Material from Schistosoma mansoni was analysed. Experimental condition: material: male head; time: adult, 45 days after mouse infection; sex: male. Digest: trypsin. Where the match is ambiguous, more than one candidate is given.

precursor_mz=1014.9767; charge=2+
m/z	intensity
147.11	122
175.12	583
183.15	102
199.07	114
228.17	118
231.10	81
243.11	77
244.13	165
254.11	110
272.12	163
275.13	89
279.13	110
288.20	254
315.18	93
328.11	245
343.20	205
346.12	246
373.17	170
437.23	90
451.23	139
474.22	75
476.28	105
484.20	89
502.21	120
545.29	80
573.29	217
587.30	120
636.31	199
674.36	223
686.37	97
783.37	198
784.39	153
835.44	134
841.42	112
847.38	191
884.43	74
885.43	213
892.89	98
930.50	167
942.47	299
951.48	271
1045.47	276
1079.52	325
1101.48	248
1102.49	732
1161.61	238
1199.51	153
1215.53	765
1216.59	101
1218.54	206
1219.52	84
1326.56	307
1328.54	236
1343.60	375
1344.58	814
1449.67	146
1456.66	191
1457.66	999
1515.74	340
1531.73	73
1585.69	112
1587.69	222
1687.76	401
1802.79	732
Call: VKDTEIQNGC[Carbamidomethyl]TFC[Carbamidomethyl]STIR
Confidence: 99%
Calculated monoisotopic mass: 2027.9405 Da
Bonds covered: 12 of 16
Source protein: UPAR/Ly6 domain-containing protein (A0A3Q0KD07)
Protein's organism: Schistosoma mansoni
Annotation: y1 (175.12) | b2 (228.17) | y2 (288.20) | DTE-18 internal (328.11) | b3 (343.20) | DTE internal (346.12) | KDTE internal (474.22) | y4 (476.28) | a5 (545.29) | b5 (573.29) | y5 (636.31) | b6 (686.37) | y7 (884.43) | y9 (1101.48) | y10 (1215.53) | y11-17 (1326.56) | y12 (1456.66) | y13 (1585.69)